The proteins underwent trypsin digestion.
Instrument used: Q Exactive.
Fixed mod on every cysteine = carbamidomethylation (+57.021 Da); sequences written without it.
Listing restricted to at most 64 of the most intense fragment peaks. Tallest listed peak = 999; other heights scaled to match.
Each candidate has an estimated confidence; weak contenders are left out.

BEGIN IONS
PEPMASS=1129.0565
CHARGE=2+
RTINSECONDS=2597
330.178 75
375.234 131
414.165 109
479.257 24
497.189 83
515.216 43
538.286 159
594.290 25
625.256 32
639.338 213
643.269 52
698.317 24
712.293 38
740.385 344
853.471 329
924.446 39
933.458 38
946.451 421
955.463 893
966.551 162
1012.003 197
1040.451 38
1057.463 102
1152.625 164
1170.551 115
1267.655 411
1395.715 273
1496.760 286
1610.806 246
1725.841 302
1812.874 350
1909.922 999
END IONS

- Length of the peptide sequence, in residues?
  19 residues.

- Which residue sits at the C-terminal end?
  Lysine, K.

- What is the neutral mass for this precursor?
  Neutral mass: 2256.098 Da; formula: (m/z − 1.00728) × 2.

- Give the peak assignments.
  b3-18 (330.178); internal-PSDN (414.165); y4 (538.286); y5 (639.338); internal-PSDNTQ (643.269); y6 (740.385); y7 (853.471); y16-18^2+ (946.451); y16^2+ (955.463); y8 (966.551); y17^2+ (1012.003); y9 (1152.625); y10 (1267.655); y11 (1395.715); y12 (1496.760); y13 (1610.806); y14 (1725.841); y15 (1812.874); y16 (1909.922)

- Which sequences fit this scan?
  FSLPSDNTQS[Formyl]WLLTTYLDK [90%]

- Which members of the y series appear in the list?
  y4, y5, y6, y7, y8, y9, y10, y11, y12, y13, y14, y15, y16 and y17.

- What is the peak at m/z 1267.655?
  It is y10 at m/z 1267.655: the last 10 residues (SWLLTTYLDK), charge 1+.

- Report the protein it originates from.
  Probable plastid-lipid-associated protein 1, chloroplastic (PAP1, O81439), residues 275 to 293 (not unique: other genes encoding it, 2).